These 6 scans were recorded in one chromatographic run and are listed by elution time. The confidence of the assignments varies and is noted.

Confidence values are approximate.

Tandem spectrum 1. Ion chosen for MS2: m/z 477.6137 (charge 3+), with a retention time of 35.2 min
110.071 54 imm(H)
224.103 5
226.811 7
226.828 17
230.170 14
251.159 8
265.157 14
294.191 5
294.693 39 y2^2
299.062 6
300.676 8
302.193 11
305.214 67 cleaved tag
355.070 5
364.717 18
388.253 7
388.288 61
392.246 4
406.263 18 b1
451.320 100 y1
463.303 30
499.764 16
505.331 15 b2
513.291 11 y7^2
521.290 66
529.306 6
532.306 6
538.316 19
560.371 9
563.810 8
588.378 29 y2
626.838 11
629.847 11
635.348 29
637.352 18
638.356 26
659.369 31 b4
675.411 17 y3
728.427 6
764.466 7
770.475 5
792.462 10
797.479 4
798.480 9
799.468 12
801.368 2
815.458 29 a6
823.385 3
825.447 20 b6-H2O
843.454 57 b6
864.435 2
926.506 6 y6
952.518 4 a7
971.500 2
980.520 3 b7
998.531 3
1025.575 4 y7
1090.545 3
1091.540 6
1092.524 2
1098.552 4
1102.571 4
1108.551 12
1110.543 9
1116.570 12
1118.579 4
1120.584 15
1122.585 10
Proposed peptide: [TMTpro]-TVD[Dehydrated]GPSHK[TMTpro] (prob. 90%)
Elemental formula: C51[13C]14H105N13[15N]4O18
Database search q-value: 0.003

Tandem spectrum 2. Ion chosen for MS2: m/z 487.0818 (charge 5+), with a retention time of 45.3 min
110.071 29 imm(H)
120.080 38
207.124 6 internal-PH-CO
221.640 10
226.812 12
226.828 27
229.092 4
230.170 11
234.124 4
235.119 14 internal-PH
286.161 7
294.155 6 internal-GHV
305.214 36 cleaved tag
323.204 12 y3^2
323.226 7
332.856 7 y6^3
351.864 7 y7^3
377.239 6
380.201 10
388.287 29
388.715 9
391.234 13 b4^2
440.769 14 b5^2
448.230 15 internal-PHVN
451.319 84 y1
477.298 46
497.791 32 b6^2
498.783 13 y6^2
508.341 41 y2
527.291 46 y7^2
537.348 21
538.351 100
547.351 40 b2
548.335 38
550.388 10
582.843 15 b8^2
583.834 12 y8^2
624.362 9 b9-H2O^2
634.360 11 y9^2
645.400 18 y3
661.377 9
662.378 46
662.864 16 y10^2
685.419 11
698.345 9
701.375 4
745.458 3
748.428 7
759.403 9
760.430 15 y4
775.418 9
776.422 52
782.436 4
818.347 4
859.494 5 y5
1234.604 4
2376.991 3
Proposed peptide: NK[TMTpro]PHVNIGTIGHVDHGK[TMTpro] (prob. 99%)
Elemental formula: C95[13C]14H177N29[15N]4O29
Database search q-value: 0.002

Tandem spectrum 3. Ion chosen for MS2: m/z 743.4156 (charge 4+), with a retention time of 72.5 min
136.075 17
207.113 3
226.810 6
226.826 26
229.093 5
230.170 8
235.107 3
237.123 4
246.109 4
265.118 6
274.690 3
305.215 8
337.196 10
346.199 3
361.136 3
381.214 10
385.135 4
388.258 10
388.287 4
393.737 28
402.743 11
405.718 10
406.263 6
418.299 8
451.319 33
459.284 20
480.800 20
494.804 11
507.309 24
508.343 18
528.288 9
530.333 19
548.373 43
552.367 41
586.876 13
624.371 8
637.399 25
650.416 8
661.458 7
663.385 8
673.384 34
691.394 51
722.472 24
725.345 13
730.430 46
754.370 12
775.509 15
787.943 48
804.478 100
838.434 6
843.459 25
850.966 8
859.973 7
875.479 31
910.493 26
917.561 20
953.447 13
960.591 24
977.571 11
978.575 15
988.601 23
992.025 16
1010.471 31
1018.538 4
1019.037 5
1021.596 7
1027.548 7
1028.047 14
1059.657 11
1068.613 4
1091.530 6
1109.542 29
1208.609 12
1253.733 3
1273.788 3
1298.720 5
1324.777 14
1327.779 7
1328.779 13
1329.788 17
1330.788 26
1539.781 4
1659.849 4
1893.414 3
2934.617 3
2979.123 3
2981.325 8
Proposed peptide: unidentified

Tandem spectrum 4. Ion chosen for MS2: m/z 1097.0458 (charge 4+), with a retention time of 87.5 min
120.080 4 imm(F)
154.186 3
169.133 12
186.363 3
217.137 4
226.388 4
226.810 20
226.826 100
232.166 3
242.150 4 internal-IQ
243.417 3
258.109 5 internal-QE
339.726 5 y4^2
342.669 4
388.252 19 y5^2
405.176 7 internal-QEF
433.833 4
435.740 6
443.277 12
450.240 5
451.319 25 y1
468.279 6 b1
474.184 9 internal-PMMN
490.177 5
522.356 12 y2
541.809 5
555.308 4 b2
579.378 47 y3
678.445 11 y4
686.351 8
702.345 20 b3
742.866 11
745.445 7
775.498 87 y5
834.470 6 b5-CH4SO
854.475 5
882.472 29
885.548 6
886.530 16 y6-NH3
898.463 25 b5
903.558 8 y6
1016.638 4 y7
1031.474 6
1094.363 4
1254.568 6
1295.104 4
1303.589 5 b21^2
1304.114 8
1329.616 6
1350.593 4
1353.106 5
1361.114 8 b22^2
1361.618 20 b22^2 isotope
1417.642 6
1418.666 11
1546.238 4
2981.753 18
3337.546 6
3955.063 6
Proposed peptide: [TMTpro]-YSM[Oxidation]PVPMMNIIN[Deamidated]GGEHADNNVDIQEFMIQPVGAK[TMTpro] (prob. 45%) or [TMTpro]-YSMPVPM[Oxidation]MNIIN[Deamidated]GGEHADNNVDIQEFMIQPVGAK[TMTpro] (prob. 10%) or [TMTpro]-YSMPVPMM[Oxidation]NIIN[Deamidated]GGEHADNNVDIQEFMIQPVGAK[TMTpro] (prob. 10%) or [TMTpro]-YSM[Oxidation]PVPMMNIINGGEHADN[Deamidated]NVDIQEFMIQPVGAK[TMTpro] (prob. 10%) or another sequence or form (prob. 25%)

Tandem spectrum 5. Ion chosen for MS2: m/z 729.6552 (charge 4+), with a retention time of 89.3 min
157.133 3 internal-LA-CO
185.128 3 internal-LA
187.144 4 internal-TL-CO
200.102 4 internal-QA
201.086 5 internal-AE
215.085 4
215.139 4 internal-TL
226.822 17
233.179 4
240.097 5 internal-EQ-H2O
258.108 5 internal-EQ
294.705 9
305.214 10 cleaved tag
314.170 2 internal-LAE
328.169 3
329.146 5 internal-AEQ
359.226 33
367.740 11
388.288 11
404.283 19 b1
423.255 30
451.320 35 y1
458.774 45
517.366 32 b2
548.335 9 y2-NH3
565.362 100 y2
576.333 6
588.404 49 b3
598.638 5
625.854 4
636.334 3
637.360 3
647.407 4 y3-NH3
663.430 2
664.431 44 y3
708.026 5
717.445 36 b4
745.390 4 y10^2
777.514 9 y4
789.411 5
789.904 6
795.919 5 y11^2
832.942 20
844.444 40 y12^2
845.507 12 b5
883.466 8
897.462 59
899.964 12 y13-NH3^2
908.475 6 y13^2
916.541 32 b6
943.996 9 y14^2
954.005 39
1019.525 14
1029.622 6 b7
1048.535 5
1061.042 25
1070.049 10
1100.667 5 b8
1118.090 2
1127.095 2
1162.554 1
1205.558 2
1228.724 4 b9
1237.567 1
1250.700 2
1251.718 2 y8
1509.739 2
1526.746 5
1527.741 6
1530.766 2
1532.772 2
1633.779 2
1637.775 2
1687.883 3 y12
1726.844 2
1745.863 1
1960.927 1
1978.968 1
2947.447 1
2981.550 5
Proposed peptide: [TMTpro]-VLAEQALAQPTTDELMTLVNK[TMTpro], carrying a sodium ion in place of a proton (+21.982 Da) at an undetermined site (prob. 90%)

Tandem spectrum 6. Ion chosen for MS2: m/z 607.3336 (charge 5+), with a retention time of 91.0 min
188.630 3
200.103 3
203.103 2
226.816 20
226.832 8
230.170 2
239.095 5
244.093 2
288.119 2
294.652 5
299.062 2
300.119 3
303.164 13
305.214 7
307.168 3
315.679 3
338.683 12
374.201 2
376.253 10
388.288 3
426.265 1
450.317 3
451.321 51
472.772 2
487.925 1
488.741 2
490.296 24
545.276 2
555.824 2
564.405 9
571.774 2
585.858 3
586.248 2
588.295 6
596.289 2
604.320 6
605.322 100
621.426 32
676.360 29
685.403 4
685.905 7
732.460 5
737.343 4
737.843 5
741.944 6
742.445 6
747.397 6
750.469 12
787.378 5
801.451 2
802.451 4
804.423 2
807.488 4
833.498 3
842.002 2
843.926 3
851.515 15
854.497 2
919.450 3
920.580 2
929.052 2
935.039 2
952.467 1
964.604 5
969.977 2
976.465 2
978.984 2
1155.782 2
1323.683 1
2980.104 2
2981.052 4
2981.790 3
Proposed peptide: unknown

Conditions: The peptides come from proteins digested with trypsin. The peptides were measured on Orbitrap Fusion Lumos.